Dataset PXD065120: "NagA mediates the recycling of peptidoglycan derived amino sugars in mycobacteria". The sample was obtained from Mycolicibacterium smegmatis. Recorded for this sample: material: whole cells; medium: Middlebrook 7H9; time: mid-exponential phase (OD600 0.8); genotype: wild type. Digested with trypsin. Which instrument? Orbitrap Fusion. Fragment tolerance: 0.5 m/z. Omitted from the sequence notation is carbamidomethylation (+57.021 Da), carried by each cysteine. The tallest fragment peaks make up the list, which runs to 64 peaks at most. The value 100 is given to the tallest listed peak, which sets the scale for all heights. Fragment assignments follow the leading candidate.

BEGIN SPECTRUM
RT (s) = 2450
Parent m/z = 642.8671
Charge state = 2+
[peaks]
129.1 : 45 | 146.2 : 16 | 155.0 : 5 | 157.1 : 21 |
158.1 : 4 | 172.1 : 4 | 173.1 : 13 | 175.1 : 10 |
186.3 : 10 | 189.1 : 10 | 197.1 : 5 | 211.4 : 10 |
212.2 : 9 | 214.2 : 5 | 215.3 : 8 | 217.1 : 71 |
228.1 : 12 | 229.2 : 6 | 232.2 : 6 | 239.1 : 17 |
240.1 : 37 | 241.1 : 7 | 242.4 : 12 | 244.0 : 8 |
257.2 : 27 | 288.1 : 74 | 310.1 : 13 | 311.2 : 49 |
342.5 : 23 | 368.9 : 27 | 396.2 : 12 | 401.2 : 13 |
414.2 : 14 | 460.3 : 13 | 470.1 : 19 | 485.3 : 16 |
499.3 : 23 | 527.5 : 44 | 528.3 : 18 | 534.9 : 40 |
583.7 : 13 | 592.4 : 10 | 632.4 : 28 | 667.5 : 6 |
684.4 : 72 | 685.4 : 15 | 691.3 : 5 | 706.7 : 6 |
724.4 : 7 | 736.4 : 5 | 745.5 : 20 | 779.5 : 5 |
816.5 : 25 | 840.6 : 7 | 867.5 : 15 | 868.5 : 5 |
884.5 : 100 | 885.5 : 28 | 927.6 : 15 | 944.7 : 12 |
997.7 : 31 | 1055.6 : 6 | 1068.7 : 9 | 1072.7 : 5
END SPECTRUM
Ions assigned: 157.1 (y1-H2O), 175.1 (y1), 189.1 (a2), 214.2 (y2-H2O), 217.1 (b2), 232.2 (y2), 288.1 (b3), 401.2 (b4), 460.3 (a5), 499.3 (y9 2+), 527.5 (b10 2+), 534.9 (y10 2+), 592.4 (y11 2+), 667.5 (y6-NH3), 684.4 (y6), 685.4 (y6 iso1), 779.5 (y7-H2O), 867.5 (y8-NH3), 868.5 (y8-NH3 iso1), 884.5 (y8), 885.5 (y8 iso1), 997.7 (y9), 1068.7 (y10)
Assignment: TDALSLKPNLGR
Estimated confidence: 0.99
Modifications: none | Elemental formula: C55H97N17O18 | Theoretical neutral mass: 1283.7197 Da | Precursor error: -0.1 ppm | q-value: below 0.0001 | Source protein: Luciferase-like domain-containing protein (MSMEG_1513, A0QSK7) | Protein's organism: Mycolicibacterium smegmatis | Precursor neutral mass: 1283.720 Da